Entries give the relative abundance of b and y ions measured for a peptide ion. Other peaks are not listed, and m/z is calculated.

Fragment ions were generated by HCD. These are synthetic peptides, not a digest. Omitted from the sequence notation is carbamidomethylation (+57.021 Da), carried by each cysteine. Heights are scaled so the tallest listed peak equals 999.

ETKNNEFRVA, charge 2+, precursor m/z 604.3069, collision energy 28
189.123 52 y2
231.098 62 b2
345.224 196 y3
359.193 43 b3
473.235 77 b4
489.262 937 y8^2
492.293 515 y4
510.249 154 b8^2
539.786 828 y9^2
559.783 209 b9^2
587.278 376 b5
621.336 248 y5
716.321 64 b6
735.378 481 y6
849.421 999 y7
977.516 165 y8

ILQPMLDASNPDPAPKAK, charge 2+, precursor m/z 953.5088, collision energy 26
227.175 112 b2
355.234 203 b3
443.298 84 y4
611.388 326 y6
696.411 56 b6
776.395 999 y15^2
823.467 96 y8
840.425 141 y16^2
896.967 63 y17^2
937.510 51 y9
1024.542 76 y10
1095.579 61 y11
1210.606 188 y12
1295.630 70 b12
1454.731 43 y14
1551.784 673 y15

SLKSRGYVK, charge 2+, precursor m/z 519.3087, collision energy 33
147.113 999 y1
201.123 201 b2
246.181 131 y2
419.251 488 y7^2
446.256 195 b8^2
475.793 215 y8^2
709.399 591 y6
792.436 310 b7
837.494 873 y7
891.505 608 b8

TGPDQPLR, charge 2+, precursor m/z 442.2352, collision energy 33
159.076 235 b2
175.119 179 y1
288.203 35 y2
363.201 999 y6^2
371.156 37 b4
385.256 719 y3
391.711 218 y7^2
513.314 559 y4
628.341 615 y5
725.394 386 y6
782.416 175 y7

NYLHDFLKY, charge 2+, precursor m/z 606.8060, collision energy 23
182.081 107 y1
278.114 272 b2
310.176 272 y2
391.198 157 b3
411.711 25 y6^2
423.260 31 y3
468.253 132 y7^2
516.269 328 b8^2
528.257 78 b4
549.785 128 y8^2
570.329 85 y4
643.283 112 b5
685.356 122 y5
790.352 172 b6
822.414 401 y6
903.436 999 b7
935.499 394 y7
1031.531 109 b8
1098.562 13 y8

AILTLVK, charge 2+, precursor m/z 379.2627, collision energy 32
147.113 490 y1
185.128 469 b2
246.181 706 y2
298.213 39 b3
359.265 338 y3
460.313 490 y4
573.397 999 y5
686.481 52 y6

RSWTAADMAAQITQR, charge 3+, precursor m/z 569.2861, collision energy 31
175.119 194 y1
202.616 11 y3^2
244.140 11 b2
301.656 12 b5^2
303.178 119 y2
323.188 54 y5^2
337.174 52 b6^2
358.706 23 y6^2
394.225 12 y7^2
394.688 111 b7^2
404.225 549 y3
430.220 31 b3
459.745 17 y8^2
460.208 101 b8^2
495.727 163 b9^2
517.309 589 y4
531.267 98 b4
602.305 178 b5
645.368 561 y5
651.817 11 b12^2
673.342 109 b6
716.405 603 y6
787.442 313 y7
788.369 999 b7
918.483 49 y8
919.409 319 b8
990.446 171 b9
1033.510 52 y9
1061.483 90 b10
1104.547 10 y10
1189.542 69 b11

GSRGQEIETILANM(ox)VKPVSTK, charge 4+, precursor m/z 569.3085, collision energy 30
147.113 77 y1
248.160 43 y2
308.146 39 b6^2
335.193 64 y3
364.688 31 b7^2
401.897 27 y11^3
429.209 83 b8^2
439.592 21 y12^3
453.260 35 y8^2
479.733 115 b9^2
510.281 191 y9^2
531.314 186 y5
536.275 28 b10^2
545.800 501 y10^2
602.342 999 y11^2
615.284 325 b6
658.884 258 y12^2
676.358 17 b19^3
709.408 340 y13^2
710.040 49 b20^3
710.724 37 y19^3
728.369 306 b7
758.477 42 y7
773.929 70 y14^2
857.411 203 b8
905.512 23 y8
958.459 153 b9
1019.555 30 y9
1071.543 52 b10
1090.593 49 y10
1203.677 15 y11

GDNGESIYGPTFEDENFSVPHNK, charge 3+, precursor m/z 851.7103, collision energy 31
147.113 19 y1
173.056 22 b2
261.156 151 y2
287.099 24 b3
344.120 52 b4
398.215 79 y3
473.163 16 b5
495.267 999 y4
594.336 53 y5
681.368 105 y6
731.833 13 y12^2
828.436 53 y7
830.884 88 y14^2
859.394 98 y15^2
940.926 97 y16^2
942.479 45 y8
1071.522 42 y9
1186.549 100 y10
1315.591 107 y11
1462.660 61 y12

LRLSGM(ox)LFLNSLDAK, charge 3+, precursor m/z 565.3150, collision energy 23
147.113 21 y1
218.150 102 y2
264.169 3 b5^2
270.192 16 b2
324.172 23 y6^2
333.177 62 y3
337.686 300 b6^2
380.714 99 y7^2
383.277 4 b3
394.228 315 b7^2
446.261 68 y4
467.763 403 b8^2
470.309 13 b4
510.790 62 y9^2
524.305 126 b9^2
527.330 70 b5
533.293 190 y5
581.326 31 b10^2
584.308 4 y10^2
624.842 38 b11^2
647.336 824 y6
674.365 448 b6
681.384 3 b12^2
712.876 4 y13^2
738.898 26 b13^2
760.420 999 y7
787.449 682 b7
790.927 5 y14^2
907.488 316 y8
934.518 280 b8
1020.572 71 y9
1047.602 32 b9

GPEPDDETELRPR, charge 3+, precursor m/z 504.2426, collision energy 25
155.081 135 b2
175.119 1 y1
271.182 14 y4^2
272.172 4 y2
284.124 135 b3
335.703 1 y5^2
386.227 15 y6^2
450.749 27 y7^2
508.262 47 y8^2
541.357 5 y4
565.775 38 y9^2
611.231 1 b6
614.302 999 y10^2
678.823 171 y11^2
727.350 1 y12^2
771.447 1 y6
970.364 2 b9

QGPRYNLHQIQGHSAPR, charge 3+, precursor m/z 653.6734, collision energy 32
175.119 99 y1
272.172 67 y2
284.154 86 y5^2
430.241 198 y4
483.749 459 b8^2
547.778 999 b9^2
565.794 105 y10^2
567.300 88 y5
604.320 261 b10^2
624.321 546 y6
668.349 96 b11^2
752.380 846 y7
829.432 477 b7
865.464 702 y8
966.490 334 b8
993.522 331 y9

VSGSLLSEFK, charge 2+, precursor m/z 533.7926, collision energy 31
147.113 216 y1
187.108 540 b2
244.129 34 b3
294.181 176 y2
331.161 31 b4
423.224 57 y3
510.256 283 y4
623.340 314 y5
736.424 164 y6
823.456 123 y7
880.477 833 y8
967.509 999 y9